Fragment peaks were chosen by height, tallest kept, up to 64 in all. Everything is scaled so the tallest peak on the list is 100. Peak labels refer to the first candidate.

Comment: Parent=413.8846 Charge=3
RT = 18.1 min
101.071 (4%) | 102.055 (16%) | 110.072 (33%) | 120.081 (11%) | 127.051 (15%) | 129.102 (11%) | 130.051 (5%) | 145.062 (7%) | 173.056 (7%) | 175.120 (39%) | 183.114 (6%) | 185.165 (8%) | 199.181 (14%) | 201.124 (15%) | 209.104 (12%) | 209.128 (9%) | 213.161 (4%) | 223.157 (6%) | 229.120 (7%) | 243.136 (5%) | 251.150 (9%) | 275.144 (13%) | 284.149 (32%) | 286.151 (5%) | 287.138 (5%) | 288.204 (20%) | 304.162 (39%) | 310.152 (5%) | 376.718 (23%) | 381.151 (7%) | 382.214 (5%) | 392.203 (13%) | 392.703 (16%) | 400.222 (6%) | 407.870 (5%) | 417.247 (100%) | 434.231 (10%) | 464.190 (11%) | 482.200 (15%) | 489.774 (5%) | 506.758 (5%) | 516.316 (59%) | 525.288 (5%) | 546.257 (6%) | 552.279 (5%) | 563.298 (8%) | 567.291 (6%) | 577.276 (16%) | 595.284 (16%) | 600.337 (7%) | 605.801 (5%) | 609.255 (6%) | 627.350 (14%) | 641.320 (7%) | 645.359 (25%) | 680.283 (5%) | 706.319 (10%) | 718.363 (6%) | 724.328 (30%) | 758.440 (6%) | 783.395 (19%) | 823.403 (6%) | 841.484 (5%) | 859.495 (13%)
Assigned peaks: E immonium at 102.055; H immonium at 110.072; a2 at 145.062; b2 at 173.056; y1 at 175.120; int. VL-CO at 185.165; int. EV-CO at 201.124; int. AH at 209.104; y3++ at 209.128; int. VL at 213.161; int. EV at 229.120; int. IE at 243.136; y2-H2O at 286.151; y2-NH3 at 287.138; y2 at 304.162; int. AHT at 310.152; b4 at 381.151; y3-NH3 at 400.222; y3 at 417.247; b5-H2O at 464.190; b5 at 482.200; y8-H2O++ at 489.774; y4 at 516.316; y9-H2O++ at 525.288; a6 at 567.291; b6-H2O at 577.276; b6 at 595.284; y5-H2O at 627.350; y5 at 645.359; b7-H2O at 706.319; b7 at 724.328; y6 at 758.440; b8 at 823.403; y7-H2O at 841.484; y7 at 859.495
Top hit: GDAHTIEVLER
Conf.: 99%
Mods: none
Chemical formula: C52H86N16O19
Calculated monoisotopic mass: 1238.6255 Da
Error: +5.2 ppm
Backbone bonds with an ion: 8 of 10
Protein match: Conserved archaeal protein (MMP0141, Q6M0X7)
Organism: Methanococcus maripaludis
Residues the ladder does not order: G1-D2, A3-H4

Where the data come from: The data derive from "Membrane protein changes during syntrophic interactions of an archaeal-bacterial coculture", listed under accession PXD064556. The study's record names Nitratidesulfovibrio vulgaris str. Hildenborough and Methanococcus maripaludis S2. The proteins had been digested by trypsin. The peptide ions were fragmented by HCD; the mass spectrometer was Orbitrap Exploris 480.